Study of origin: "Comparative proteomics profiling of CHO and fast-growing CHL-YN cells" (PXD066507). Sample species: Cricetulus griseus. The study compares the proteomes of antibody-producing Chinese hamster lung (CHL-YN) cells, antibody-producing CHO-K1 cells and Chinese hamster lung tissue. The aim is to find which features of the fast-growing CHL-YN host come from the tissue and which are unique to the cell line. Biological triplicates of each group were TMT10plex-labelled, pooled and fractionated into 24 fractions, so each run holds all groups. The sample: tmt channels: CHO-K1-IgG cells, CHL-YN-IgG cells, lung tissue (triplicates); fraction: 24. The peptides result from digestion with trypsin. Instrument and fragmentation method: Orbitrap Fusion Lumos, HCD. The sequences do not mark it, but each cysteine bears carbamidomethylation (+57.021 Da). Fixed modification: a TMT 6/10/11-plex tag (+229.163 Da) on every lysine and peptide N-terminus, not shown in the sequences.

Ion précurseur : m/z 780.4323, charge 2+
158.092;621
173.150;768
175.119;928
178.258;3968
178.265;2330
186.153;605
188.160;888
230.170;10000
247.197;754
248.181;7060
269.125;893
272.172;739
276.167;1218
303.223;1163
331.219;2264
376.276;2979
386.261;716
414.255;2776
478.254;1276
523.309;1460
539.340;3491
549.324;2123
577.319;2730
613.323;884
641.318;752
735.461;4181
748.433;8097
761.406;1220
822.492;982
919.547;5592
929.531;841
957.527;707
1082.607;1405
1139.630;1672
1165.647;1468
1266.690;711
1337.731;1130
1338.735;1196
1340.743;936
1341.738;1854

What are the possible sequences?
TM(+15.99)YPSPVYK, 99%

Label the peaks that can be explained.
376.276 = y1, 539.340 = y2, 735.461 = y4, 822.492 = y5, 919.547 = y6, 1082.607 = y7, 331.219 = b1, 478.254 = b2, 641.318 = b3, 1165.647 = y8-CH4SO, 414.255 = b2-CH4SO, 577.319 = b3-CH4SO, 761.406 = b5-CH4SO, 957.527 = b7-CH4SO, 303.223 = a1, 613.323 = a3, 748.433 = parent-CH4SO++, 230.170 = cleaved tag